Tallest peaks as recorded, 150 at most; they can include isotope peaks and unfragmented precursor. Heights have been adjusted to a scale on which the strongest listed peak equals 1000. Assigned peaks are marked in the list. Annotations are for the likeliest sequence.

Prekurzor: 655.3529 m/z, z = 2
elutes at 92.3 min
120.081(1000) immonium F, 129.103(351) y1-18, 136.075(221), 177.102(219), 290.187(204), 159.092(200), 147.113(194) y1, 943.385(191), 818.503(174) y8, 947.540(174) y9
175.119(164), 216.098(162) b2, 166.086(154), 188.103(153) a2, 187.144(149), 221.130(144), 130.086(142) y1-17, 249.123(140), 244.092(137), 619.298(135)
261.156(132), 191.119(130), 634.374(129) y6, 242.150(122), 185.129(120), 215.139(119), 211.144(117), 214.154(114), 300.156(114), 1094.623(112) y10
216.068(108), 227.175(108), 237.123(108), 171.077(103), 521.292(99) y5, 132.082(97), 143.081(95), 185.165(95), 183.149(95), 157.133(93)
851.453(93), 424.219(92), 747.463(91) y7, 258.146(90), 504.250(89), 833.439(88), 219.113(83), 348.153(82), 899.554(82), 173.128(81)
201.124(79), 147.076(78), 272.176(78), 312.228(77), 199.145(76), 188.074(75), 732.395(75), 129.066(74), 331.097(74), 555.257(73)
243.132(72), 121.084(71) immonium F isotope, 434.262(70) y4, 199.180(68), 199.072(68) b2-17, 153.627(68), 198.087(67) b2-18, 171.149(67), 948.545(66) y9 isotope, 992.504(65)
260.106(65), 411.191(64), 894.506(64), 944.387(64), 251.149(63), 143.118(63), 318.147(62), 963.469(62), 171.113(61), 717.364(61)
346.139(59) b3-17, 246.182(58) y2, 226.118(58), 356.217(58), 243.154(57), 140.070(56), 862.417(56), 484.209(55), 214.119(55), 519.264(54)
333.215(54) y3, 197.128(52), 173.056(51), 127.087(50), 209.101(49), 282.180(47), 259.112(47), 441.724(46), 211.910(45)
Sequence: NTFEALLSTSVK
Confidence in the match: confident, 99%
Alternatives: none
Formula: C58H96N14O20
Calculated mass: 1308.6925 Da
Matched intensity: 31%
Cleavages seen: 10 of 11
Precursor neutral mass: 1308.691 Da
Order not fixed by the main ion series: N1-T2

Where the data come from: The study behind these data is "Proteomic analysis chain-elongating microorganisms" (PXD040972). The protease here was trypsin. Tandem mass spectra were obtained on Q Exactive by means of HCD fragmentation.